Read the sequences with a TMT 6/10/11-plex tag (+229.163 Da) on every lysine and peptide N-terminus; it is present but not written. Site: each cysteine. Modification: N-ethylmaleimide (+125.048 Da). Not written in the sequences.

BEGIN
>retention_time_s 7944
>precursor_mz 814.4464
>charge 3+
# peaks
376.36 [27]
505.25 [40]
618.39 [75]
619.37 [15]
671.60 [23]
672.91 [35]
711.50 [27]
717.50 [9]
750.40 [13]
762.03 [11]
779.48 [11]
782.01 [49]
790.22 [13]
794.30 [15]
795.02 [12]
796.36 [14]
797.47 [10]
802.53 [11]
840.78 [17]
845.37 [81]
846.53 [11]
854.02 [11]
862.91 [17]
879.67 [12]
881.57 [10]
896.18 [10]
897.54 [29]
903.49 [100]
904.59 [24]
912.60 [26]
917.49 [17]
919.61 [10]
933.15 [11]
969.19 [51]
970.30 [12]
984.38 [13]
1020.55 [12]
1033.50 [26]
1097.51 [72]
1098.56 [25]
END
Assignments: 376.36 -> y1+ +K, 505.25 -> y2+ +E, 618.39 -> y3+ +I, 717.50 -> y4+ +V, 919.61 -> y6+ +DS, 1020.55 -> y7+ +T, 672.91 -> y10++ +PNI, 750.40 -> b4+, 897.54 -> b5+ +F, 984.38 -> b6+ +S, 1097.51 -> b7+ +L, 711.50 -> b10++ +PNI, 762.03 -> b11++ +T, 862.91 -> b13++ +DS, 969.19 -> b15++ +VI, 854.02 -> b13-H2O++, 1033.50 -> b16++ or y16-H2O++, 1098.56 -> b7+ iso1
Call: QNFMFSLPNITDSVIEK - confident, 99%
Modified residues: only the fixed ones
Chemical formula: C105[13C]8H179N23[15N]2O32S
Theoretical neutral mass: 2440.3078 Da
Mass error: +3.9 ppm
Backbone bonds with an ion: 10 of 16
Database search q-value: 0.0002
Observed mass: 2440.317 Da
Order not fixed by the main ion series: Q1-M4, P8-I10, D12-S13

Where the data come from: Species: Mus musculus. Proteins were cut into peptides with trypsin. Instrument and fragmentation method: LTQ Orbitrap Velos, CID. The fragment scans are low resolution (about ±0.5 m/z).